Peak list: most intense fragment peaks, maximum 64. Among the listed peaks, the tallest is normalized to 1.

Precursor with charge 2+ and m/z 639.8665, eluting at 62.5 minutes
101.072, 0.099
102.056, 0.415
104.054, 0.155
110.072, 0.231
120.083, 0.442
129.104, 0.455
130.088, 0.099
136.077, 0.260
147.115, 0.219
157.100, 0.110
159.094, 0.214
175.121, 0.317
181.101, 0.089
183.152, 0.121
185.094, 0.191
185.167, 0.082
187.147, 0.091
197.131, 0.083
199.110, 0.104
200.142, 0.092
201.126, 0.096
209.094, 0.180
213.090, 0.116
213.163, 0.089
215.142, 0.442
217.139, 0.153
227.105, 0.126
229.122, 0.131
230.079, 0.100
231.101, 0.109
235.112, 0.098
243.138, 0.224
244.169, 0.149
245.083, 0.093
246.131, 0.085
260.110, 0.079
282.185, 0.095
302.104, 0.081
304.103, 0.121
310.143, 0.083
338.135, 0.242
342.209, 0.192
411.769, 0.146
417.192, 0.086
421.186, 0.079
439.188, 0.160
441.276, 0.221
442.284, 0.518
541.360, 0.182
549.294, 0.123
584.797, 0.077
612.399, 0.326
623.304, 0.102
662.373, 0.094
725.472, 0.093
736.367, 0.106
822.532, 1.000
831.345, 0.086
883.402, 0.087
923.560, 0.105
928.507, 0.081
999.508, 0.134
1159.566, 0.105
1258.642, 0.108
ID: EPETPLAVPGLR, 99%
Elemental formula: C57H95N15O18
Precursor error: +16.0 ppm
Explained intensity: 36%
Labelled peaks:
101.072, 0.099 [none]
102.056, 0.415 [a1+]
104.054, 0.155 [none]
110.072, 0.231 [none]
120.083, 0.442 [none]
129.104, 0.455 [none]
130.088, 0.099 [none]
136.077, 0.260 [none]
147.115, 0.219 [none]
157.100, 0.110 [none]
159.094, 0.214 [none]
175.121, 0.317 [y1+]
181.101, 0.089 [none]
183.152, 0.121 [none]
185.094, 0.191 [none]
185.167, 0.082 [none]
187.147, 0.091 [none]
197.131, 0.083 [none]
199.110, 0.104 [a2+]
200.142, 0.092 [none]
201.126, 0.096 [none]
209.094, 0.180 [b2-H2O+]
213.090, 0.116 [none]
213.163, 0.089 [none]
215.142, 0.442 [none]
217.139, 0.153 [none]
227.105, 0.126 [b2+]
229.122, 0.131 [none]
230.079, 0.100 [none]
231.101, 0.109 [none]
235.112, 0.098 [none]
243.138, 0.224 [none]
244.169, 0.149 [none]
245.083, 0.093 [none]
246.131, 0.085 [none]
260.110, 0.079 [none]
282.185, 0.095 [internal PLA]
302.104, 0.081 [none]
304.103, 0.121 [none]
310.143, 0.083 [none]
338.135, 0.242 [b3-H2O+]
342.209, 0.192 [none]
411.769, 0.146 [y8++]
417.192, 0.086 [none]
421.186, 0.079 [none]
439.188, 0.160 [b4-H2O+]
441.276, 0.221 [none]
442.284, 0.518 [y4+]
541.360, 0.182 [y5+]
549.294, 0.123 [none]
584.797, 0.077 [none]
612.399, 0.326 [y6+]
623.304, 0.102 [none]
662.373, 0.094 [none]
725.472, 0.093 [y7+]
736.367, 0.106 [none]
822.532, 1.000 [y8+]
831.345, 0.086 [none]
883.402, 0.087 [none]
923.560, 0.105 [none]
928.507, 0.081 [none]
999.508, 0.134 [none]
1159.566, 0.105 [none]
1258.642, 0.108 [none]

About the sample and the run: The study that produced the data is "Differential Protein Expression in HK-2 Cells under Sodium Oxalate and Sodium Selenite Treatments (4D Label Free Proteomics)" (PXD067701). Taxon: Homo sapiens. Conditions of this sample: strain: HK-2; material: cells; treatment: sodium oxalate. The peptides come from proteins digested with trypsin. Fragmentation was carried out by HCD, with Q Exactive as the instrument.